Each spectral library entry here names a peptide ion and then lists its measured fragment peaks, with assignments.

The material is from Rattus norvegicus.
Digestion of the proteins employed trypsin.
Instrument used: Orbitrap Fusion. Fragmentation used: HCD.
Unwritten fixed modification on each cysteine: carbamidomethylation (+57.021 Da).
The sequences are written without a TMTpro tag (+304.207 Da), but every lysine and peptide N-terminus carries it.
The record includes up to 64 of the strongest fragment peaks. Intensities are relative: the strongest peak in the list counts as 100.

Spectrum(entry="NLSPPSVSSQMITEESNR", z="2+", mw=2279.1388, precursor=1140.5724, mzs=[138.0549, 173.5010, 175.1189, 230.1702, 232.1767, 233.1803, 266.7454, 272.1346, 282.1448, 291.5490, 305.2142, 348.2567, 353.2189, 376.1937, 381.2130, 391.2621, 418.2534, 419.2573, 420.2413, 450.2354, 451.3199, 504.3460, 505.2364, 514.4781, 532.3410, 532.3629, 548.3737, 589.3626, 591.3783, 601.3625, 612.3547, 619.3728, 634.2791, 683.3358, 735.3260, 774.3867, 774.8856, 814.3754, 831.3936, 831.8941, 848.4094, 861.4831, 882.4603, 900.5070, 927.4574, 967.4680, 979.4480, 1026.5786, 1041.6172, 1132.0725, 1132.5627, 1194.5433, 1223.4135, 1281.5730, 1282.5759, 1288.0223, 1380.6367, 1463.8579, 1564.7222, 1565.7273, 1644.7627, 1661.7769, 1662.7805, 1749.8125], intensities=[5, 25, 13, 17, 4, 9, 4, 5, 6, 4, 15, 4, 4, 18, 4, 10, 4, 94, 5, 4, 5, 33, 20, 4, 63, 6, 4, 6, 22, 20, 4, 100, 4, 7, 10, 6, 11, 5, 10, 33, 5, 4, 5, 4, 4, 4, 7, 6, 15, 5, 13, 6, 4, 9, 11, 4, 6, 5, 5, 15, 7, 19, 45, 12], assignment=["", "", "y1", "", "", "", "", "y2-NH3", "int SPP", "", "cleaved tag", "", "", "y3", "int PPSV", "a1", "", "b1", "", "", "", "a2", "y4", "", "b2", "", "", "", "a3", "b3-H2O", "", "b3", "y5", "", "y6", "", "", "", "y15++", "", "y7", "", "", "b6", "", "", "y8", "", "", "precursor-NH3++", "", "y10", "", "y11", "y11 isotope", "", "y12", "", "y14", "", "y15-NH3", "y15", "", ""])
Estimated probability: 0.99

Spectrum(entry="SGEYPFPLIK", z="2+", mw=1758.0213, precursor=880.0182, mzs=[123.8031, 136.0758, 150.7303, 157.3526, 183.1495, 211.1445, 217.1339, 226.6558, 226.6625, 230.1704, 232.1771, 233.1809, 234.8053, 244.3518, 245.1287, 260.1974, 273.3844, 297.2011, 303.3442, 305.2148, 324.2286, 342.1817, 364.2516, 388.2883, 392.2472, 392.2607, 401.0999, 408.9987, 427.2710, 449.2681, 450.3174, 451.3205, 455.2669, 470.3344, 542.3674, 545.3783, 546.7007, 550.3164, 560.3013, 564.4050, 568.3495, 578.3118, 613.4062, 615.4066, 618.4192, 619.4228, 677.4881, 713.3801, 723.3652, 741.3744, 773.5374, 774.5418, 838.4267, 921.6104, 957.5040, 967.4842, 985.4975, 1018.6635, 1181.7325, 1195.6313, 1243.7356, 1309.7213, 1392.5620, 1602.9037], intensities=[2, 7, 2, 2, 14, 28, 14, 4, 11, 35, 3, 13, 2, 2, 20, 2, 2, 2, 4, 25, 8, 7, 8, 7, 27, 3, 2, 2, 6, 14, 2, 89, 12, 7, 2, 8, 2, 39, 3, 35, 2, 100, 4, 3, 2, 8, 8, 38, 3, 93, 4, 88, 12, 3, 21, 3, 37, 21, 2, 8, 2, 3, 2, 3], assignment=["", "immonium Y", "", "", "int PL-CO", "int PL", "int PF-CO", "", "", "", "", "", "", "", "int PF", "", "", "", "", "cleaved tag", "int PLI", "int PFP", "a1", "", "b1", "", "", "", "", "b2", "", "y1", "int PFPL", "", "", "", "", "a3", "b3-H2O", "y2", "int PFPLI", "b3", "", "", "", "", "y3", "a4", "b4-H2O", "b4", "", "y4", "b5", "y5", "a6", "b6-H2O", "b6", "y6", "y7", "b8", "", "", "", ""])
Estimated probability: 0.99